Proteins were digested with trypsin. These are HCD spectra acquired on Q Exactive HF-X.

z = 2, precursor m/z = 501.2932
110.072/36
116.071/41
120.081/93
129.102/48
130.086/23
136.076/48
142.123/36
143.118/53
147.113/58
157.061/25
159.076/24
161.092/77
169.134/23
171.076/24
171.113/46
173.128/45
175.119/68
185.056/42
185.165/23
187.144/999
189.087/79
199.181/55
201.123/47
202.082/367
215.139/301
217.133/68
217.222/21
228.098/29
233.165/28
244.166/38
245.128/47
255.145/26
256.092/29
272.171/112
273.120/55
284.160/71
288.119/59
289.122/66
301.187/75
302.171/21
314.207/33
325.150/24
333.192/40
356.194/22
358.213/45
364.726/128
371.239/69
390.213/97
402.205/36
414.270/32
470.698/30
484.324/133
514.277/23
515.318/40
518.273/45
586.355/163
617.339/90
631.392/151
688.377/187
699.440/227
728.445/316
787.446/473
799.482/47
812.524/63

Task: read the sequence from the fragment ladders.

The precursor appears at m/z 501.2932 with charge 2+; its neutral mass is 1000.572 Da.

y ladder, read from the C-terminal end, beginning with water plus a proton (19.018):
y1 147.113: +128.095 = K
y2 333.192: +186.079 = W
y3 390.213: +57.021 = G
y4 518.273: +128.060 = Q
y5 617.339: +99.066 = V
y6 688.377: +71.038 = A
y7 787.446: +99.069 = V
From the final y ion to the whole peptide (MH+): 214.13 = a gap (could be L/I + T, in either order)

b-ion ladder, read starting at the N-terminus, from a single proton (1.007):
b2 215.139: +214.132 = a gap (could be L/I + T, in either order)
b3 314.207: +99.068 = V

These singly charged ions give only part of the sequence: (214.132 Da)VAVQGWK.

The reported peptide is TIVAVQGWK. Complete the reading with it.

TI accounts for the 214.132 gap (calc. 214.132).
Its calculated mass is 1000.571 Da, and the precursor gives 1000.572.

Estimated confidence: very high, 99%
Peak annotations: 147.113 y1, 333.192 y2, 390.213 y3, 518.273 y4, 617.339 y5, 688.377 y6, 787.446 y7, 215.139 b2, 314.207 b3, 129.102 y1-H2O, 130.086 y1-NH3, 187.144 a2, 356.194 internal AVQG